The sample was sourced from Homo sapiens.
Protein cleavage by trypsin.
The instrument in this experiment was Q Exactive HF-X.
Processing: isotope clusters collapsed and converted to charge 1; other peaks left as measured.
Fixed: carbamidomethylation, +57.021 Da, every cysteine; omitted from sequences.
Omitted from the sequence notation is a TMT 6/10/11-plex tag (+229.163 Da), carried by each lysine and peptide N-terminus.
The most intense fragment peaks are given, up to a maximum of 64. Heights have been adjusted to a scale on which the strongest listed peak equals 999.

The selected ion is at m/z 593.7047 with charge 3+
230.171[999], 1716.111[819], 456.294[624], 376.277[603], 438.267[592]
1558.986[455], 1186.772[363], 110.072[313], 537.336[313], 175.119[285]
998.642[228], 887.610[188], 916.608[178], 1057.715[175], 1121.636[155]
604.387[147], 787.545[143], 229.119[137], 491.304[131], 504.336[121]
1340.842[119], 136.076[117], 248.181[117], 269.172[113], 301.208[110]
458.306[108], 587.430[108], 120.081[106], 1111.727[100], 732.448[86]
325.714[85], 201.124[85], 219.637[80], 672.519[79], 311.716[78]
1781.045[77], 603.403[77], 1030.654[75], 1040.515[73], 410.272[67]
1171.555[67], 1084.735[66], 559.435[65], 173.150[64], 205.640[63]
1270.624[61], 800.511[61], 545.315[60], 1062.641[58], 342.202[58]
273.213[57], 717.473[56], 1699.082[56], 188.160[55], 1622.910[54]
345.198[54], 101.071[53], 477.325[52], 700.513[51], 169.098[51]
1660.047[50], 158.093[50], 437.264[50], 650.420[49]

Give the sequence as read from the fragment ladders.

With a charge of 3+, the precursor at m/z 593.7047 amounts to 1778.092 Da as a neutral molecule.

Reading from the C-terminal end, the y series starts at water plus a proton (19.018):
y1 376.277: +357.259 = K(+229.16)
y2 491.304: +115.027 = D
y3 604.387: +113.083 = L/I
y4 717.473: +113.086 = L/I
Mass difference, last y ion to MH+: 1061.63 = a gap (residues unknown)

In the b series, reading runs from the N-terminus and begins at a proton (1.007):
b1 587.430: +586.423 = K(+229.16) with the terminal +229.16
b2 700.513: +113.083 = L/I
b3 787.545: +87.032 = S
b5 1062.641: +275.096 = a gap that could be M(+15.99) + Q

Combined: KLS[gap 275.096]LLDK. These steps give only the mass of each gap. L = Leu or Ile.

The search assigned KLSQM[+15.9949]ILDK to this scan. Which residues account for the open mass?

Gap 275.096 -> QM[+15.9949] (275.094)
Peptide mass: 1778.094 Da (calculated).

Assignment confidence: near certain
Fragment assignments:
whole tag: 230.171
y(1): 376.277
b(5)-CH4SO: 998.642
y(3): 604.387
b(3): 787.545
y(2): 491.304
b(4)++: 458.306
b(1): 587.430
b(6)-CH4SO: 1111.727
a(2): 672.519
a(1): 559.435
y(5)-CH4SO: 800.511
b(5): 1062.641
y(4): 717.473
imm Q: 101.071
b(2): 700.513